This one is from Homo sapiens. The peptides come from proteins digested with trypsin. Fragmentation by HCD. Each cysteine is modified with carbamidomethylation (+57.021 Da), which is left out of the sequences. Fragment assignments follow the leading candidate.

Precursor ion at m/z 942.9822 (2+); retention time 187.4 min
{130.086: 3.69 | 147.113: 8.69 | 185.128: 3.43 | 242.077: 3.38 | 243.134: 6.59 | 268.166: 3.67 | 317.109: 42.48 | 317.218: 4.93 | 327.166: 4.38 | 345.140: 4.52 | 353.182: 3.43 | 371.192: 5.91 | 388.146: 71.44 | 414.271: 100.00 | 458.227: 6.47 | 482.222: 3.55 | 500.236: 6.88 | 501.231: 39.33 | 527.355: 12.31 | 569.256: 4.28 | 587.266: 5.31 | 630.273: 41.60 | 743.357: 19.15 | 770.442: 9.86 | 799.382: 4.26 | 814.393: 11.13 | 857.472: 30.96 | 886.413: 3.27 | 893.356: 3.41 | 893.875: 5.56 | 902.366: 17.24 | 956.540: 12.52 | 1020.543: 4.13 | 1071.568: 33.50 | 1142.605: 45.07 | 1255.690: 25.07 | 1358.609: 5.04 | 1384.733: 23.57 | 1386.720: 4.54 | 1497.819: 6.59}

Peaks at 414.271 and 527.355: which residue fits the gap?
With a residue mass of 113.084, leucine or isoleucine (L/I) matches the gap of 113.084.

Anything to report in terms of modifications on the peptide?
Modified: yes (carbamylation on the N-terminus).

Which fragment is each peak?
130.086 y1-NH3; 147.113 y1; 185.128 internal AL; 242.077 b2-H2O; 243.134 internal LE; 268.166 internal LPG; 317.109 b3; 317.218 y3; 371.192 internal EGAL; 388.146 b4; 414.271 y4; 501.231 b5; 527.355 y5; 630.273 b6; 743.357 b7; 770.442 y7; 814.393 b8; 857.472 y8; 956.540 y9; 1071.568 y10; 1142.605 y11; 1255.690 y12; 1358.609 b13; 1384.733 y13; 1497.819 y14

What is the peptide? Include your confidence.
(carb)-SEGALELADVSNELPGLK
Estimated confidence: 0.99

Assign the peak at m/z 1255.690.
Ion y12 is the peak at m/z 1255.690: the last 12 residues (LADVSNELPGLK), charge 1+.